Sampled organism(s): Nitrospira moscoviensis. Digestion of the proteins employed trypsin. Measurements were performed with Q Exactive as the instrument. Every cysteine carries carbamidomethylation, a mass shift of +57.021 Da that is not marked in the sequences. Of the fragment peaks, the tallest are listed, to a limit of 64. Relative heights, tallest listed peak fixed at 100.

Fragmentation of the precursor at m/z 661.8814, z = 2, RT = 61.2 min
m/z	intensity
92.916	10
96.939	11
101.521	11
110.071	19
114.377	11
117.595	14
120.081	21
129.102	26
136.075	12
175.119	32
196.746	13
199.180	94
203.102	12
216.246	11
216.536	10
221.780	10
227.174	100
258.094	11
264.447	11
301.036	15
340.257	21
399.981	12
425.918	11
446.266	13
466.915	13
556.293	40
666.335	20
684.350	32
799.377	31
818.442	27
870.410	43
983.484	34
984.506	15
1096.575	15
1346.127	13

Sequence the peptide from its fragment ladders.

In neutral form, the 2+ precursor at m/z 661.8814 has a mass of 1321.748 Da.

With water plus a proton (19.018) as the starting point, the y ladder from the C-terminus reads:
y1 175.119: +156.101 = R
y? 556.293: +381.174 = a gap, left open
y? 684.350: +128.057 = Q
y? 799.377: +115.027 = D
y? 870.410: +71.033 = A
y? 983.484: +113.074 = L/I
y? 1096.575: +113.091 = L/I
Step from the final y ion to the whole peptide (MH+): 226.18 = possibly L/I + L/I

Beginning at a proton (1.007), read the b ions from the N-terminus:
b2 227.174: +226.167 = possibly L/I + L/I
b3 340.257: +113.083 = L/I

Reading, N- to C-terminus: <gap 226.167>LLADQ<gap 381.174>R (unresolved stretches are given as masses). L stands for leucine or isoleucine, which have the same mass.

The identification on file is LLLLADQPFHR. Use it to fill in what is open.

226.167 Da is LL, whose residues add up to 226.168.
381.174 Da is PFH, whose residues add up to 381.180.
Its calculated mass is 1321.751 Da, and the precursor gives 1321.748.

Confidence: high
Peak assignments: 227.174 (b2), 199.180 (a2), 870.410 (y7), 556.293 (y4), 983.484 (y8), 175.119 (y1), 684.350 (y5), 799.377 (y6), 120.081 (imm F), 340.257 (b3), 110.071 (imm H), 1096.575 (y9)